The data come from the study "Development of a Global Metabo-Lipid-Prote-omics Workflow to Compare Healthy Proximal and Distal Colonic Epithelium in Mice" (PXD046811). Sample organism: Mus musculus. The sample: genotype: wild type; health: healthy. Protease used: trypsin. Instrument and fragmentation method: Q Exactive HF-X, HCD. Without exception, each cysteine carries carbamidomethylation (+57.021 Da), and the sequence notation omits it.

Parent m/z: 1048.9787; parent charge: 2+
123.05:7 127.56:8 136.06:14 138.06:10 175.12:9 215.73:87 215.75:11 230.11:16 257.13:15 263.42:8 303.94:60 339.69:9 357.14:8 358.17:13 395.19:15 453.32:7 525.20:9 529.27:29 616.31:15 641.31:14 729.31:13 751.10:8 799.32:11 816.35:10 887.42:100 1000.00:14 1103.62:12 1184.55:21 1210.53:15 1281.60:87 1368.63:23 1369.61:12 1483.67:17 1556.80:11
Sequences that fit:
  TQQQQDSPPAEPSSSPQER - 99%
Mods: none
Elemental formula: C84H133N27O36
Calculated monoisotopic mass: 2095.9407 Da
Error: +1.0 ppm
Bond coverage: 10 of 18
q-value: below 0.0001
Protein match: RIKEN cDNA 2900026A02 gene (2900026A02Rik, A0A1B0GR85)
Organism: Mus musculus
Observed mass: 2095.943 Da
Ion assignments: y(1) = 175.12, y(4) = 529.27, y(5) = 616.31, y(8) = 887.42, y(11) = 1184.55, y(12) = 1281.60, y(12)^2 = 641.31, y(13) = 1368.63, y(14) = 1483.67, b(2) = 230.11, b(3) = 358.17, b(6) = 729.31, b(7) = 816.35, b(11) = 1210.53, b(7)-17 = 799.32, int(QQ) = 257.13, int(PPAE) = 395.19